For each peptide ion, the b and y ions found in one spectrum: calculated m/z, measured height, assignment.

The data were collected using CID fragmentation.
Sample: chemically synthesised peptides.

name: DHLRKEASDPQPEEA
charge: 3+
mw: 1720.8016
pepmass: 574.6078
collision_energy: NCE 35
mz_values: [219.098, 253.093, 261.643, 348.140, 366.177, 390.212, 425.730, 445.193, 469.246, 526.760, 600.773, 639.315, 650.373, 670.304, 678.823, 687.842, 735.365, 752.363, 779.416, 785.331, 803.895, 816.884, 850.453, 872.363, 937.485, 943.400, 1052.512, 1149.565, 1277.623, 1356.639]
intensity_values: [2.93, 0.90, 0.04, 0.54, 0.47, 0.26, 0.54, 29.80, 1.21, 16.90, 0.12, 100.00, 0.86, 6.01, 0.53, 3.95, 1.25, 87.02, 0.12, 0.26, 0.28, 57.32, 0.06, 0.20, 0.10, 0.06, 2.23, 0.03, 0.01, 0.01]
annotation: ["y2", "b2", "b4^2+", "y3", "b3", "b6^2+", "b7^2+", "y4", "b8^2+", "b9^2+", "y11^2+", "b11^2+", "b5", "y6", "y12^2+", "b12^2+", "y13^2+", "b13^2+", "b6", "y7", "y14^2+", "b14^2+", "b7", "y8", "b8", "y9", "b9", "b10", "b11", "y12"]

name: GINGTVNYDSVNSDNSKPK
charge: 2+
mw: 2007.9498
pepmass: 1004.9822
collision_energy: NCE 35
mz_values: [285.156, 342.177, 372.261, 443.225, 459.293, 538.273, 542.293, 573.336, 656.336, 677.318, 688.362, 734.339, 775.394, 783.873, 819.400, 834.397, 862.908, 883.403, 889.437, 919.929, 934.427, 976.471, 988.506, 1021.458, 1075.538, 1120.527, 1190.565, 1234.570, 1321.602, 1353.628, 1436.629, 1467.671, 1550.672, 1566.740, 1637.704, 1667.787, 1724.809, 1765.799, 1838.852, 1862.852]
intensity_values: [0.19, 1.44, 5.90, 2.89, 3.99, 1.01, 6.10, 31.62, 5.44, 0.62, 9.47, 9.97, 24.34, 28.56, 11.80, 6.37, 36.74, 3.38, 59.81, 71.78, 28.81, 7.48, 29.13, 2.01, 100.00, 8.50, 74.46, 5.81, 3.70, 48.29, 15.73, 93.02, 6.50, 22.14, 3.00, 3.73, 2.84, 23.12, 1.29, 0.17]
annotation: ["b3", "b4", "y3", "b5", "y4", "y10^2+", "b6", "y5", "b7", "y12^2+", "y6", "y13^2+", "y7", "y14^2+", "b8", "y15^2+", "y16^2+", "b17^2+", "y8", "y17^2+", "b9", "y18^2+", "y9", "b10", "y10", "b11", "y11", "b12", "b13", "y12", "b14", "y13", "b15", "y14", "b16", "y15", "y16", "b17", "y17", "b18"]

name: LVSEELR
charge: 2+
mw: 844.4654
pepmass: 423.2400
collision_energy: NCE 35
mz_values: [175.119, 213.160, 288.203, 300.192, 317.164, 366.698, 417.246, 429.234, 546.288, 558.277, 633.320, 671.361, 732.389]
intensity_values: [0.55, 31.20, 2.37, 1.55, 0.96, 0.36, 2.02, 0.19, 2.32, 0.72, 100.00, 0.60, 2.26]
annotation: ["y1", "b2", "y2", "b3", "y5^2+", "y6^2+", "y3", "b4", "y4", "b5", "y5", "b6", "y6"]

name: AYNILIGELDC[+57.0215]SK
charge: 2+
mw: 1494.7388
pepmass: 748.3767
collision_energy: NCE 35
mz_values: [234.145, 235.108, 349.151, 376.168, 394.175, 461.221, 462.235, 509.202, 517.763, 574.305, 575.319, 622.286, 631.326, 688.403, 712.858, 808.351, 874.467, 921.435, 987.551, 1034.519, 1102.578, 1147.603, 1261.646, 1262.609, 1349.641]
intensity_values: [1.16, 1.65, 5.98, 0.67, 8.96, 0.50, 11.49, 19.67, 0.25, 1.82, 24.48, 11.72, 3.62, 51.86, 3.40, 100.00, 8.43, 42.77, 16.09, 31.27, 8.55, 6.27, 2.57, 6.00, 3.85]
annotation: ["y2", "b2", "b3", "y6^2+", "y3", "y8^2+", "b4", "y4", "y9^2+", "y10^2+", "b5", "y5", "y11^2+", "b6", "y12^2+", "y7", "b8", "y8", "b9", "y9", "b10", "y10", "y11", "b11", "b12"]

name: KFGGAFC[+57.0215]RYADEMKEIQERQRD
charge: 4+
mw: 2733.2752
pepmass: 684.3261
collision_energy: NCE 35
mz_values: [192.107, 231.129, 235.121, 276.171, 287.656, 290.146, 308.822, 315.502, 333.192, 352.178, 363.176, 384.679, 386.855, 390.214, 401.214, 416.207, 418.204, 425.198, 444.894, 461.251, 462.729, 468.212, 472.749, 487.909, 511.892, 526.251, 537.270, 544.261, 549.930, 554.590, 574.306, 579.779, 601.318, 604.284, 608.319, 635.299, 637.293, 656.318, 666.838, 701.814, 709.662, 731.359, 768.350, 773.033, 782.364, 788.873, 801.371, 815.719, 820.378, 824.391, 831.382, 831.407, 867.753, 895.903, 905.923, 924.451, 944.491, 952.445, 1016.474, 1073.533, 1080.996, 1087.514, 1137.523, 1158.551, 1159.046, 1173.042, 1201.552, 1201.628, 1273.578, 1332.669, 1402.621, 1461.711, 1533.661, 1647.776, 1903.883]
intensity_values: [0.01, 2.57, 0.20, 1.63, 2.42, 0.29, 0.02, 0.33, 0.41, 0.24, 0.19, 0.31, 0.23, 0.35, 0.41, 0.83, 1.28, 1.44, 0.56, 0.40, 1.21, 0.25, 12.00, 0.49, 0.34, 0.58, 1.67, 1.17, 0.55, 0.67, 1.39, 1.47, 2.39, 1.15, 0.39, 0.48, 8.86, 16.59, 10.10, 1.24, 1.34, 24.80, 1.02, 0.90, 15.73, 3.56, 10.46, 8.18, 100.00, 1.75, 20.96, 20.96, 2.45, 4.28, 5.04, 1.50, 0.98, 1.47, 0.07, 0.50, 1.95, 0.24, 0.29, 0.17, 0.17, 0.08, 0.05, 0.05, 0.28, 0.02, 0.02, 0.03, 0.22, 0.01, 0.01]
annotation: ["y4^3+", "b5^2+", "y5^3+", "b2", "y4^2+", "y2", "b8^3+", "y7^3+", "b3", "y5^2+", "b9^3+", "b7^2+", "b10^3+", "b4", "y9^3+", "y6^2+", "y3", "b11^3+", "y10^3+", "b5", "b8^2+", "b12^3+", "y7^2+", "y11^3+", "b13^3+", "y12^3+", "y8^2+", "b9^2+", "y13^3+", "b14^3+", "y4", "b10^2+", "y9^2+", "y14^3+", "b6", "b16^3+", "b11^2+", "y15^3+", "y10^2+", "b12^2+", "y16^3+", "y11^2+", "b7", "b19^3+", "y18^3+", "y12^2+", "y19^3+", "b20^3+", "y20^3+", "y13^2+", "b14^2+", "y6", "b21^3+", "b15^2+", "y14^2+", "b8", "y7", "b16^2+", "b17^2+", "y8", "b18^2+", "b9", "y17^2+", "b10", "b19^2+", "y18^2+", "y19^2+", "y9", "b11", "y10", "b12", "y11", "b13", "y13", "b16"]

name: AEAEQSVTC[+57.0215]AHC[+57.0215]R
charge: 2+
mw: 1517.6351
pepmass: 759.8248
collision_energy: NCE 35
mz_values: [272.124, 335.150, 401.167, 402.666, 452.200, 472.209, 495.716, 529.225, 543.246, 559.745, 616.257, 624.266, 659.785, 672.769, 703.276, 715.326, 724.306, 804.324, 816.373, 903.392, 976.404, 990.424, 1047.441, 1118.483, 1184.500, 1247.526, 1318.563, 1344.531]
intensity_values: [4.80, 16.69, 5.40, 1.13, 1.06, 24.54, 1.17, 4.10, 20.76, 10.39, 4.91, 11.71, 64.36, 0.23, 36.43, 8.66, 5.29, 100.00, 2.77, 31.62, 1.90, 60.21, 3.47, 22.02, 16.04, 3.53, 2.97, 5.15]
annotation: ["b3", "y2", "b4", "y6^2+", "y7^2+", "y3", "y8^2+", "b5", "y4", "y9^2+", "b6", "y10^2+", "y11^2+", "b12^2+", "y5", "b7", "y12^2+", "y6", "b8", "y7", "b9", "y8", "b10", "y9", "b11", "y10", "y11", "b12"]

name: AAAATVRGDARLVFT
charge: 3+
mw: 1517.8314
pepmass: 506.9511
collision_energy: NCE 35
mz_values: [143.081, 214.119, 267.134, 285.156, 318.197, 321.190, 349.701, 353.716, 366.202, 386.203, 407.214, 411.229, 479.286, 485.272, 517.791, 520.783, 567.325, 577.325, 617.849, 626.860, 635.388, 641.373, 653.367, 688.886, 698.394, 700.394, 706.425, 724.404, 813.421, 821.452, 878.473, 1305.727]
intensity_values: [0.31, 3.87, 3.91, 2.59, 0.15, 0.91, 0.28, 0.08, 0.09, 1.11, 0.40, 0.10, 1.08, 1.08, 1.82, 1.37, 6.13, 1.06, 20.00, 15.17, 0.42, 0.16, 14.32, 100.00, 0.11, 31.57, 0.76, 4.93, 1.33, 0.05, 1.01, 0.03]
annotation: ["b2", "b3", "y2", "b4", "y5^2+", "b7^2+", "b8^2+", "y6^2+", "y3", "b5", "b9^2+", "y7^2+", "y4", "b6", "y9^2+", "b11^2+", "y10^2+", "b12^2+", "y11^2+", "b13^2+", "y5", "b7", "y12^2+", "y13^2+", "b8", "b14^2+", "y6", "y14^2+", "b9", "y7", "y8", "y12"]